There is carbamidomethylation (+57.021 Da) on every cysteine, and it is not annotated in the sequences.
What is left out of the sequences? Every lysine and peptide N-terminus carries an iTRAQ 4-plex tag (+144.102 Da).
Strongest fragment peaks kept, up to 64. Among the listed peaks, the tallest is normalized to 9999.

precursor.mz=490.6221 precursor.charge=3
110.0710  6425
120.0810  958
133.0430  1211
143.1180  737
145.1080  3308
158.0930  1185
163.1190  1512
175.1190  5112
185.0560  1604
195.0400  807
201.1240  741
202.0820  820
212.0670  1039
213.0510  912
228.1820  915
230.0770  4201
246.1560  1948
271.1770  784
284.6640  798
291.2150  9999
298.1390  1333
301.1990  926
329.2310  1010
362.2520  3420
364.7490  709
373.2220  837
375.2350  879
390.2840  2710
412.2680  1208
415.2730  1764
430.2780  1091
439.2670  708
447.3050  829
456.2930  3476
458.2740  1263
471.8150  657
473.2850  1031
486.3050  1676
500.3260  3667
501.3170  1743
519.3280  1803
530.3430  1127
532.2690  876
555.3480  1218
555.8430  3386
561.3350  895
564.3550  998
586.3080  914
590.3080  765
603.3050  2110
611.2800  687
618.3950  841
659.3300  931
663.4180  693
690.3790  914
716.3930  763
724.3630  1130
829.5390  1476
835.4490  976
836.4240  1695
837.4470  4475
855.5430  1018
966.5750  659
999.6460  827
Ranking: {"DLLPSHSTIAK": "98%"}
PTMs: only the fixed ones; Chemical formula: C60[13C]6H112N16[15N]2O19; Precursor error: -3.3 ppm; Bonds covered: 5 of 10; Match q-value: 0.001; Species: Mus musculus; Order not shown by the fragments: D1-L2, P4-H6, S7-I9
Marked peaks:
291.2150	y1
110.0710	imm. H
362.2520	y2
145.1080	whole tag
486.3050	b3
373.2220	b2
663.4180	y5

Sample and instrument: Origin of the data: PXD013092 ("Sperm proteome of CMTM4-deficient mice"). Material from Mus musculus was analysed. Enzymatic digestion was performed using trypsin. The spectra were recorded on Q Exactive.